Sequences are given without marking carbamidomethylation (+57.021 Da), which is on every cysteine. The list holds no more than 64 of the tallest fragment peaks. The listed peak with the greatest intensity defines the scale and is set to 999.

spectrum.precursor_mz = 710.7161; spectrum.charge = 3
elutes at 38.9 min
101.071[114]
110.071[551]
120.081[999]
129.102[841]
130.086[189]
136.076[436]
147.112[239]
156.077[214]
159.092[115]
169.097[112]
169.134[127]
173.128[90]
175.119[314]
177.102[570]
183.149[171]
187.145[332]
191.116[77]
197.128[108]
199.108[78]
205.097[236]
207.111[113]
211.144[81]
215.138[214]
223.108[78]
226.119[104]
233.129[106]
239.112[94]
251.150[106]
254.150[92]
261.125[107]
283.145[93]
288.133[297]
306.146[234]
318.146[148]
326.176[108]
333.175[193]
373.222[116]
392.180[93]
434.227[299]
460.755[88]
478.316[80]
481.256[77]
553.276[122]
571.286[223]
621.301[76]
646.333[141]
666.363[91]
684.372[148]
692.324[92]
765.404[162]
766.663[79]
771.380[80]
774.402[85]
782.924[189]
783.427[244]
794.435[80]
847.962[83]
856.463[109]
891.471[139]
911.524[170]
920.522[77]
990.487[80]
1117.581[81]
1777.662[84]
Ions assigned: {"147.112": "y1 +K", "333.175": "y3 +GE", "434.227": "y4 +T", "571.286": "y5 +H", "684.372": "y6 +I", "783.427": "y7 +V", "911.524": "y8 +K", "782.924": "y14^2", "856.463": "y15^2 +F", "205.097": "b2 +GF", "306.146": "b3 +T", "129.102": "y1-H2O", "130.086": "y1-NH3", "553.276": "y5-H2O", "666.363": "y6-H2O", "774.402": "y14-NH3^2", "847.962": "y15-NH3^2", "288.133": "b3-H2O", "177.102": "a2", "187.145": "int. TL-CO", "197.128": "int. TL-H2O", "215.138": "int. TL", "239.112": "int. HT", "251.150": "int. IH", "478.316": "int. HKVI", "110.071": "immonium H", "120.081": "immonium F"}
Shortlist:
1. GFTLFSTLTNHKVIHTGEK - confident, 99%
Theoretical neutral mass: 2129.1269 Da | Precursor error: -0.2 ppm | Share of listed intensity explained: 61% | Cleavages seen: 11 of 18 | Residues the ladder does not order: G1-F2, S6-H11, G17-E18

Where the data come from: Fragmented by HCD. No biological sample was used; the peptides were synthesised.